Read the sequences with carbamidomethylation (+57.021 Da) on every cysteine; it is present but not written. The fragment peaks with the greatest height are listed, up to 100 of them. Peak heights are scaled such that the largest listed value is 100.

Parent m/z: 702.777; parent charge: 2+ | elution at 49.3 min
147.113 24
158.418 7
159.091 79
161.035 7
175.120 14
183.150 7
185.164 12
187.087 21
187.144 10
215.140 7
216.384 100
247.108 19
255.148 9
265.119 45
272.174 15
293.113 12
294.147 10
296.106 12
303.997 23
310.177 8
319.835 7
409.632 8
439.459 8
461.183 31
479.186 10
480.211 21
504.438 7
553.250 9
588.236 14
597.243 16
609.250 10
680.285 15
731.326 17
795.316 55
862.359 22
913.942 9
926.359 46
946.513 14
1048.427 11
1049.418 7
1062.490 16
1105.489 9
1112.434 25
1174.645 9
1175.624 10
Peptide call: EYWMDAEGEM[Oxidation]K
ID confidence: 99%
PTMs: oxidation on M10
Calculated monoisotopic mass: 1403.5374 Da
Cleavages seen: 8 of 10
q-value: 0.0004
Protein: Activated RNA polymerase II transcriptional coactivator p15 (SUB1, A0A3Q1MMQ9)
Organism: Bos taurus
Observed mass: 1403.539 Da
Residues the ladder does not order: E1-Y2, G8-E9
Marked peaks: imm W = 159.091 | y7 = 795.316 | y8 = 926.359 | a2 = 265.119 | b3-H2O = 461.183 | y9 = 1112.434 | y1 = 147.113 | y8-CH4SO = 862.359 | y4 = 480.211 | y6 = 680.285 | b2 = 293.113 | y2 = 294.147 | y5 = 609.250 | b3 = 479.186

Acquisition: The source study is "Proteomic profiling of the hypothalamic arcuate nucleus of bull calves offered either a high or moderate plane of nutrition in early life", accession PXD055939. The sample material stems from Bos taurus. Sample conditions: material: hypothalamic arcuate nucleus. Digestion was done with trypsin. For these measurements the instrument was Q Exactive HF and fragmentation was done by HCD.